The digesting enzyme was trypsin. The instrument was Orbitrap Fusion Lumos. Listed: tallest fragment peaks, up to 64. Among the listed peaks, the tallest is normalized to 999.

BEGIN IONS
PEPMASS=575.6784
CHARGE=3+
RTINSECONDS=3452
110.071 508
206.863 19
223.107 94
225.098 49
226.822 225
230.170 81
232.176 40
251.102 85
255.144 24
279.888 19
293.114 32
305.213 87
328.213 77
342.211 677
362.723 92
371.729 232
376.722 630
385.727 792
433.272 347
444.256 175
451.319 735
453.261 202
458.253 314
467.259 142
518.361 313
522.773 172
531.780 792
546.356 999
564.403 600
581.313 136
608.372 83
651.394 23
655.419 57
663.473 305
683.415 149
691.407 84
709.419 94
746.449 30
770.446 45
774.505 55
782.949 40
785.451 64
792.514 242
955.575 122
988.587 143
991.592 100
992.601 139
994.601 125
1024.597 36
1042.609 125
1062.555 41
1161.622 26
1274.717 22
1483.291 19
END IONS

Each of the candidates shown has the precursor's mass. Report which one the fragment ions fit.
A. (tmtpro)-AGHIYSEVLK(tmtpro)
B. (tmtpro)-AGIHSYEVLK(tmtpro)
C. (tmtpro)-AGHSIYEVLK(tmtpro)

B, that is, (tmtpro)-AGIHSYEVLK(tmtpro).

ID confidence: 99%
Peak labels:
  110.071 imm H
  223.107 int SY-CO
  225.098 int HS
  251.102 int SY
  293.114 int YE
  305.213 cleaved tag
  342.211 b4 2+
  376.722 b5-H2O 2+
  385.727 b5 2+
  433.272 b2
  451.319 y1
  458.253 b6-H2O 2+
  467.259 b6 2+
  518.361 a3
  522.773 b7-H2O 2+
  531.780 b7 2+
  546.356 b3
  564.403 y2
  581.313 b8 2+
  655.419 a4
  663.473 y3
  683.415 b4
  770.446 b5
  774.505 y4-H2O
  792.514 y4
  955.575 y5
  1024.597 y6-H2O
  1042.609 y6
  1062.555 b7
  1161.622 b8